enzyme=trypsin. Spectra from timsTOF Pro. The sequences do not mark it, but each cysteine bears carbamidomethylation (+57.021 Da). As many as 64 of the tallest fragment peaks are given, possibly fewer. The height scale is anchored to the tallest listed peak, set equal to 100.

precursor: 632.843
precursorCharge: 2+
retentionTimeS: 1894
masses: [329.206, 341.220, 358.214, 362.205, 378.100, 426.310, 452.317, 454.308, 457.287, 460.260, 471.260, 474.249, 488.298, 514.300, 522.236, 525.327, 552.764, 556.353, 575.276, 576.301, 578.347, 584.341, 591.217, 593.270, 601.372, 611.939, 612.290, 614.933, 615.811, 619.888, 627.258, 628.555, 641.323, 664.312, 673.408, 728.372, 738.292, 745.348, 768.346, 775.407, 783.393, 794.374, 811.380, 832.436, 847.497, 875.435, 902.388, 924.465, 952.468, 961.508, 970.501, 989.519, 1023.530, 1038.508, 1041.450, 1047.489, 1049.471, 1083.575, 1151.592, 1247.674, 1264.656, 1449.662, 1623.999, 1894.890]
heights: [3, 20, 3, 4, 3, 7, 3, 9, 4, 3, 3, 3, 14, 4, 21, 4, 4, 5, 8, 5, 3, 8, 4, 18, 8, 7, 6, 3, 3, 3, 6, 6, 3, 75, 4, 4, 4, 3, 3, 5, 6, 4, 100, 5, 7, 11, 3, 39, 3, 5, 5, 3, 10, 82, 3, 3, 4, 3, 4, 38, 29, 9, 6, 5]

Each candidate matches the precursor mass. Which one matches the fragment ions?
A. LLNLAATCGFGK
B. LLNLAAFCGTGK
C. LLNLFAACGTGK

C, namely LLNLFAACGTGK.

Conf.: 99%
Fragment assignments:
y8: 811.38
y10: 1038.51
y7: 664.31
y9: 924.47
y5: 522.24
b3: 341.22
y6: 593.27
b4: 454.31
b5: 601.37
b5-NH3: 584.34
a4: 426.31
y11++: 576.30
y4: 362.21
y11: 1151.59